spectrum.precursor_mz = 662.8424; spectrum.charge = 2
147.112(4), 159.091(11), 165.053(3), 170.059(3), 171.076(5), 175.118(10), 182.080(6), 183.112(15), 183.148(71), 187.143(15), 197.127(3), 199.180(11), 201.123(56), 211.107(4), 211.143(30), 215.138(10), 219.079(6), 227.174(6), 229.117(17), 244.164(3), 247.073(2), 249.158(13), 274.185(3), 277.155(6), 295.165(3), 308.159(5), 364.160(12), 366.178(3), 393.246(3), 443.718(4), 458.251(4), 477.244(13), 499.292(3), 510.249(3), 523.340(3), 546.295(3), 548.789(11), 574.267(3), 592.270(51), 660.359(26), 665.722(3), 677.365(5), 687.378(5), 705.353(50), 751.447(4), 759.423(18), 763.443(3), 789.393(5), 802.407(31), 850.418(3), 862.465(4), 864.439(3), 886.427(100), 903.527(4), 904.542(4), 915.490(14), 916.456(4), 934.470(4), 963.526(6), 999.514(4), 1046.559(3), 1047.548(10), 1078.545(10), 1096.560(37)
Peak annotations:
* 886.427 = y7
* 201.123 = a2
* 592.270 = int(PEHID)
* 705.353 = int(PEHIDI)
* 1096.560 = y9
* 802.407 = b7
* 229.117 = b2
* 915.490 = b8
* 477.244 = int(IPEH)
* 364.160 = int(PEH)
* 548.789 = y9^2
* 1078.545 = y9-H2O
* 182.080 = y1
* 277.155 = y2-H2O
* 687.378 = int(PIPEHI)
* 308.159 = b3-H2O
* 458.251 = b8^2
* 999.514 = y8
* 211.107 = b2-H2O
* 443.718 = y7^2
* 366.178 = int(HID)
* 295.165 = y2
Match: EVPIPEHIDIY [high]
Molecular formula: C62H93N13O19; Matched intensity: 56%; Bond coverage: 7 of 10; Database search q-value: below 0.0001; From protein: ATP-binding cassette sub-family F member 2 (ABCF2, Q9UG63); Protein's organism: Homo sapiens; Observed mass: 1323.670 Da; Stretches of unproven order: E1-V2, P5-H7

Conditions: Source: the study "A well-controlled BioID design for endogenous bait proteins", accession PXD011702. The sample derives from Homo sapiens. Recorded for this sample: strain: HCT116; material: cells; treatment: doxorubicin and biotin; dose: doxorubicin 1 µM; biotin 50 µM; time: 24 h; medium: McCoy's 5A with dialyzed FBS; extract: streptavidin enrichment of biotinylated proteins. The peptides result from digestion with trypsin. What were the spectra measured on? Q Exactive. Where isotope peaks gave a fragment's charge, it was converted to its singly charged m/z.